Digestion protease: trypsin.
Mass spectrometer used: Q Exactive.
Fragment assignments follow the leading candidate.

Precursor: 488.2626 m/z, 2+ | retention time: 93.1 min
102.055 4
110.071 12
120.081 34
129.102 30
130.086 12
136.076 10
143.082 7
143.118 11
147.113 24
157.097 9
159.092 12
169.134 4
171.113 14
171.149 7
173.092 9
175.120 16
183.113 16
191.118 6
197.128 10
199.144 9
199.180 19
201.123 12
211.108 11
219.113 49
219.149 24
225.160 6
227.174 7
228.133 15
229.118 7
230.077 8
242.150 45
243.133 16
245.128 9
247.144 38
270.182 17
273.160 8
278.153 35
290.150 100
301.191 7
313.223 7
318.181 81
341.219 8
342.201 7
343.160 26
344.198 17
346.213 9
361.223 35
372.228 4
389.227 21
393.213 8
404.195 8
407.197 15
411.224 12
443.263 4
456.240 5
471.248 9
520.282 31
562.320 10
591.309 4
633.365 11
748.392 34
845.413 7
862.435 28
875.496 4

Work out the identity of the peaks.
ion	m/z
immonium E	102.055
y1-H2O	129.102
y1-NH3	130.086
y1	147.113
b2-NH3	211.108
b2	228.133
y2	278.153
int DIL	342.201
b3	343.160
y3	407.197
b4	456.240
int DILE	471.248
y4	520.282
y5	633.365
y6	748.392
y7-NH3	845.413
y7	862.435

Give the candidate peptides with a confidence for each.
LNDILEMK 99%